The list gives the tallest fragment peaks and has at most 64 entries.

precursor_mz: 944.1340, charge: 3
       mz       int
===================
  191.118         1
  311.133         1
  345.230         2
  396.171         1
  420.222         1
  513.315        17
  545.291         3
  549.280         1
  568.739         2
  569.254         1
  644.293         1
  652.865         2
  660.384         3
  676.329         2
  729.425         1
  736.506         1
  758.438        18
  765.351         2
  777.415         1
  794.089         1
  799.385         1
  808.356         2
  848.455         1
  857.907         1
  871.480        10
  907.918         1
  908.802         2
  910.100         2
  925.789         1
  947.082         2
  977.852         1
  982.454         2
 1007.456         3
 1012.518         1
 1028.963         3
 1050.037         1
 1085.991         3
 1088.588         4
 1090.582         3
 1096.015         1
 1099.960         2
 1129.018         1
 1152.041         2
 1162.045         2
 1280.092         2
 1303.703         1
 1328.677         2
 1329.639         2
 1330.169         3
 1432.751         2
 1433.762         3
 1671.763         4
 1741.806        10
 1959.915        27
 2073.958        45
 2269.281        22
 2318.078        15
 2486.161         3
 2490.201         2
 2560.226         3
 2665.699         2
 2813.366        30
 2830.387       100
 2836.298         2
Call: GHQDVEAAQAEYVEK(hib)FANPFPAAVR, possible
Measured neutral mass: 2829.380 Da
Annotated peaks: b8-NH3^2 (396.171), y5 (513.315), y10^2 (545.291), y6 (660.384), b8 (808.356), y8 (871.480), b10 (1007.456), b18-NH3^2 (1028.963), y12 (1432.751), b15 (1741.806), b17 (1959.915), b18 (2073.958), b20 (2318.078), b22 (2486.161), precursor (2830.387)

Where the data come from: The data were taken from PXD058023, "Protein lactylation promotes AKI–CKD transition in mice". Organism(s): Mus musculus. The sample: material: kidney. The proteins had been digested by trypsin. The instrument in this experiment was timsTOF Pro. Where isotope peaks gave a fragment's charge, it was converted to its singly charged m/z.